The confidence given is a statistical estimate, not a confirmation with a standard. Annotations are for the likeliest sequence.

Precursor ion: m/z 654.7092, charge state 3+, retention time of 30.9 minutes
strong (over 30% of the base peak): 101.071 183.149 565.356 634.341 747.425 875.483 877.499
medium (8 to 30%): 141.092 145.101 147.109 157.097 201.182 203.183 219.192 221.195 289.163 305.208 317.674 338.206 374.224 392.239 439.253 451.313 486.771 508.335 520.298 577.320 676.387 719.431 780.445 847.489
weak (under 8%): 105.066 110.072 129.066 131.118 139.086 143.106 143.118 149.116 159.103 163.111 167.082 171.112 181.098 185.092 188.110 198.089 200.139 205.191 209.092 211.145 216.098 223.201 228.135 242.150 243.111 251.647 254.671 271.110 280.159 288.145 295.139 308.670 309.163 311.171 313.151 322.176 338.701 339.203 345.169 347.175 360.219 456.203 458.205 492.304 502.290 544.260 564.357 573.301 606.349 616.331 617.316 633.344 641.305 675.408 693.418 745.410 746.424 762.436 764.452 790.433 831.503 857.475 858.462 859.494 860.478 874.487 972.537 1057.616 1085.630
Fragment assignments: y1 +K[iTRAQ8plex] at 451.313 | y2 +G at 508.335 | y2^2+ at 254.671 | y3 +G at 565.356 | y4 +Q at 693.418 | y5 +S at 780.445 | y6 +P at 877.499 | y6^2+ at 439.253 | b1 +[iTRAQ8plex]-S at 392.239 | b2 +Q at 520.298 | b3 +G at 577.320 | b4 +G at 634.341 | b5 +I at 747.425 | b6 +Q at 875.483 | b7 +P at 972.537 | y4-H2O at 675.408 | y4-NH3 at 676.387 | y4-NH3^2+ at 338.701 | y5-H2O at 762.436 | y6-H2O at 859.494 | y6-NH3 at 860.478 | b2-H2O at 502.290 | b4-H2O at 616.331 | b4-NH3 at 617.316 | b6-H2O at 857.475 | b6-NH3 at 858.462 | a2 at 492.304 | a4 at 606.349 | a5 at 719.431 | a6 at 847.489 | int GI-CO at 143.118 | int PS-CO at 157.097 | int PS-H2O at 167.082 | int GI at 171.112 | int PI-CO at 183.149 | int PS at 185.092 | int PI at 211.145 | int SQ at 216.098 | int GGI at 228.135 | int IQ at 242.150 | int PSQ-H2O at 295.139 | int PSQ at 313.151 | imm Q at 101.071 | whole tag at 305.208
Putative IDs:
* [iTRAQ8plex]-SQGGIQPIPSQGGK[iTRAQ8plex]	99%
PTMs: an iTRAQ 8-plex tag on the N-terminus and an iTRAQ 8-plex tag on K14
Molecular formula: C71[13C]14H144N24[15N]2O26
Monoisotopic mass: 1961.1155 Da
Share of listed intensity explained: 70%
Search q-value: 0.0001
Neutral mass: 1961.106 Da

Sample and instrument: Species of origin: Capra hircus. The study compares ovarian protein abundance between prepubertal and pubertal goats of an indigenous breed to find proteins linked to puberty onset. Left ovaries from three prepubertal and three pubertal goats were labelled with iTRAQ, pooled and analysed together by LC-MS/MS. The sample: strain: Anhui white goat; material: ovary; itraq mix: prepubertal and pubertal ovaries. Protease for the digest: trypsin. Spectrometer: Q Exactive HF.